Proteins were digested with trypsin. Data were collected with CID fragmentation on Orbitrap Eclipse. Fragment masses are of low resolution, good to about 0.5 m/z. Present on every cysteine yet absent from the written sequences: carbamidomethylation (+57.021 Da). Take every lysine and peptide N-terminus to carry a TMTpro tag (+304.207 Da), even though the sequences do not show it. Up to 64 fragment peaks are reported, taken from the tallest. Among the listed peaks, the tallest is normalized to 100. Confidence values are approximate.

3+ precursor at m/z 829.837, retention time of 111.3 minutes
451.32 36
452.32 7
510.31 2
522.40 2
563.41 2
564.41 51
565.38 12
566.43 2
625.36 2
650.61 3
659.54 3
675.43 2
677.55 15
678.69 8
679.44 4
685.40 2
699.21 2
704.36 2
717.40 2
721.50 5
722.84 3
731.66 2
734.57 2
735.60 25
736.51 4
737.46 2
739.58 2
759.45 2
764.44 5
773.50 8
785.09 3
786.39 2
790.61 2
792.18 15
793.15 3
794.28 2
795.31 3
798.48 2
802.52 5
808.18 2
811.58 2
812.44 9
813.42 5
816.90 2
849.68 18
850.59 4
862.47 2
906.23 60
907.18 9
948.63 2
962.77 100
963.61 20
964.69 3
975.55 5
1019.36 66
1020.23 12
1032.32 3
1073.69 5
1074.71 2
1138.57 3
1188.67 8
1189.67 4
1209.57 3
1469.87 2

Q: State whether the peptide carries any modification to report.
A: No, there is none to report.

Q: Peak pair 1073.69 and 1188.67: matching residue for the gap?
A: Delta = 114.98; match: aspartate (D) (residue mass 115.03).

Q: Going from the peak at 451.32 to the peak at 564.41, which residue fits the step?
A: The observed gap, 113.09, agrees with the residue mass of leucine or isoleucine (L/I), 113.08.

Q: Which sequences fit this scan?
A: {"EVVLDNVDPAILDLIIK": "99%"}

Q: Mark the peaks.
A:
- b15++, 962.77
- b16++, 1019.36
- b14++, 906.23
- y2, 564.41
- y1, 451.32
- b11++, 735.60
- b13++, 849.68
- b12++, 792.18
- y3, 677.55
- y2 isotope, 565.38
- b8, 1188.67
- y3 isotope, 678.69
- y1 isotope, 452.32
- b7, 1073.69
- b8 isotope, 1189.67
- y3-H2O, 659.54
- y9++, 650.61
- b7 isotope, 1074.71
- b11, 1469.87
- y4, 790.61

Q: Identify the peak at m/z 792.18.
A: m/z 792.18, ion b12++, the first 12 residues (EVVLDNVDPAIL), charge 2+.

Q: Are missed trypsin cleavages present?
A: No site was missed.